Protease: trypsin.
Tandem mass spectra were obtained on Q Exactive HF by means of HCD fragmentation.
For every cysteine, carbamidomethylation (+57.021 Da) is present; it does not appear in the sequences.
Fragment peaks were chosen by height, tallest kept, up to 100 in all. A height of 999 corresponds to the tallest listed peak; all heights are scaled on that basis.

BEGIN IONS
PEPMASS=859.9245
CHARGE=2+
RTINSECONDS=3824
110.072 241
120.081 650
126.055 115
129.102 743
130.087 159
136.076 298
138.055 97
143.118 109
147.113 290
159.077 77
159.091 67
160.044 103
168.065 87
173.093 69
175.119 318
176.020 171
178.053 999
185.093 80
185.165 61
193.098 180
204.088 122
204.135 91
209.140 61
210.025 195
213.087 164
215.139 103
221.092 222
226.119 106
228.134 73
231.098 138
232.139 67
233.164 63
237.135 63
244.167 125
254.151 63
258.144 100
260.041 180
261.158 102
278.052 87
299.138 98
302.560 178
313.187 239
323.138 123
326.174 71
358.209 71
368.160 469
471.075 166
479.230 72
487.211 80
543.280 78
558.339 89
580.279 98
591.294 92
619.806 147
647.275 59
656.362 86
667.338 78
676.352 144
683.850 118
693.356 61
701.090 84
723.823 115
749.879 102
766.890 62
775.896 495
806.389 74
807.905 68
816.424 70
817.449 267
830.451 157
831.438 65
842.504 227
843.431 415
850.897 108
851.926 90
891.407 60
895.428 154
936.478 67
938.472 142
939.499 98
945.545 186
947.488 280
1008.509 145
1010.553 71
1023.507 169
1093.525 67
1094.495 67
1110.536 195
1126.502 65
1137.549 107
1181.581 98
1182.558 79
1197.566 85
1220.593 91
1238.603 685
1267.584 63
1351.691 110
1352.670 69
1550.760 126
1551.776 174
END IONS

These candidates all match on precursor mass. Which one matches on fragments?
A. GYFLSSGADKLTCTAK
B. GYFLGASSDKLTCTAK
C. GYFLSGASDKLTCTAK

Answer: B
Matched ions (b and y): 12 for A, 16 for B and 13 for C.

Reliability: 99%
Peak identities: y1 +K at 147.11, y4 +CTA at 479.23, y5 +T at 580.28, y6 +L at 693.36, y8 +DK at 936.48, y9 +S at 1023.51, y10 +S at 1110.54, y11 +A at 1181.58, y11^2 at 591.29, y12 +G at 1238.60, y12^2 at 619.81, y13 +L at 1351.69, y13^2 at 676.35, y14^2 +F at 749.88, b2 +GY at 221.09, b3 +F at 368.16, y1-H2O at 129.10, y1-NH3 at 130.09, y10-NH3 at 1093.53, y12-H2O at 1220.59, y13-H2O^2 at 667.34, a2 at 193.10, imm(F) at 120.08, imm(Y) at 136.08